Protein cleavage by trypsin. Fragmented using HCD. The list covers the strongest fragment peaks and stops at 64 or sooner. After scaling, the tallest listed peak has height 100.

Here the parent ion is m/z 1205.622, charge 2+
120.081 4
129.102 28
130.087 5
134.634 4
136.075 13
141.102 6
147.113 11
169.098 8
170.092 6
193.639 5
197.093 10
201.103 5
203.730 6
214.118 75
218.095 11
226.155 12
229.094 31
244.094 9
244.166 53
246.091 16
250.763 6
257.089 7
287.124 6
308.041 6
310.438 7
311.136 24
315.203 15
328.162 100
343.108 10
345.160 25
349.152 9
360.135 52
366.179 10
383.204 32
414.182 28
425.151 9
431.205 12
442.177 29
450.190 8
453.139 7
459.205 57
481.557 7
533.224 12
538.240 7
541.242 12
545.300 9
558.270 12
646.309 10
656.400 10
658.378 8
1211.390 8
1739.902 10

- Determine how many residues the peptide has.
  Residue count: 21.

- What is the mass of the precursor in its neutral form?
  2409.229 Da, obtained as 2 × (m/z − 1.00728).

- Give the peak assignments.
  147.113 y1 +K, 244.166 y2 +P, 315.203 y3 +A, 545.300 y5 +TE, 658.378 y6 +L, 1739.902 y15, 214.118 b2 +VN, 328.162 b3 +N, 459.205 b4 +M, 558.270 b5 +V, 129.102 y1-H2O, 130.087 y1-NH3, 226.155 y2-H2O, 197.093 b2-NH3, 311.136 b3-NH3, 442.177 b4-NH3, 541.242 b5-NH3, 431.205 a4, 141.102 int AP-CO, 169.098 int AP, 218.095 int NM-CO, 229.094 int NN, 244.094 int DQ, 246.091 int NM, 345.160 int NMV, 360.135 int NNM, 120.081 imm(F), 136.075 imm(Y)

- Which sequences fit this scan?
  VNNMVLFDQATYDKLLTEAPK - 99%

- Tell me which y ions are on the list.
  y1, y2, y3, y5, y6 and y15.

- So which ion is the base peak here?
  m/z 328.162 is due to b3, that is, the first 3 residues (VNN), charge 1+.